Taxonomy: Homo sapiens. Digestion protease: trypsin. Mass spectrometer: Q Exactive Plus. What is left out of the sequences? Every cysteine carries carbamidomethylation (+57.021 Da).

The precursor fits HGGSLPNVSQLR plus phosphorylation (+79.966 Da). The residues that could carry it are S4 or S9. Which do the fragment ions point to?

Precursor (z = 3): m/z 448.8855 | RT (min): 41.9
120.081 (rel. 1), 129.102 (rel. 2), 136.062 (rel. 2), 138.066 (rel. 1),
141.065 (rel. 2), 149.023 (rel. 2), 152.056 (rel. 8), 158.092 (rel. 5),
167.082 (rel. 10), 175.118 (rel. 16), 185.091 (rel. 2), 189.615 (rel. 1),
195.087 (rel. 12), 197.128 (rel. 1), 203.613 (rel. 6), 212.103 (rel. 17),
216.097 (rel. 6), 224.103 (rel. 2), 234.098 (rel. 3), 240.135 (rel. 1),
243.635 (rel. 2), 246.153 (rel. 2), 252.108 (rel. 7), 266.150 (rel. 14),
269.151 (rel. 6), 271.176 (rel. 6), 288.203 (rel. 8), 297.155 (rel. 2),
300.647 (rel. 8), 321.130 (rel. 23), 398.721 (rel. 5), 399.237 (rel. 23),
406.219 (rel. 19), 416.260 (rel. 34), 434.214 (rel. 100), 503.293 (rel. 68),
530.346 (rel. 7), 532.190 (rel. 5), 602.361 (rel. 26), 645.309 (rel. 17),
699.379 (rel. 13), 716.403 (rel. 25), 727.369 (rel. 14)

Site = S4; peptide = HGGS(+79.97)LPNVSQLR. Agreement with y4 at 503.293, y5 at 602.361 and y6 at 716.403 is found for S4 but not for S9.

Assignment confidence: 99%
What each peak is: 158.092 [y1-NH3], 175.118 [y1], 195.087 [b2], 212.103 [internal PN], 216.097 [internal SQ], 234.098 [b3-H2O], 243.635 [y4-NH3++], 252.108 [b3], 271.176 [y2-NH3], 288.203 [y2], 321.130 [b4-H3PO4], 398.721 [y7-NH3++], 399.237 [y3-NH3], 416.260 [y3], 434.214 [b5-H3PO4], 503.293 [y4], 532.190 [b5], 602.361 [y5], 645.309 [b7-H3PO4], 699.379 [y6-NH3], 716.403 [y6]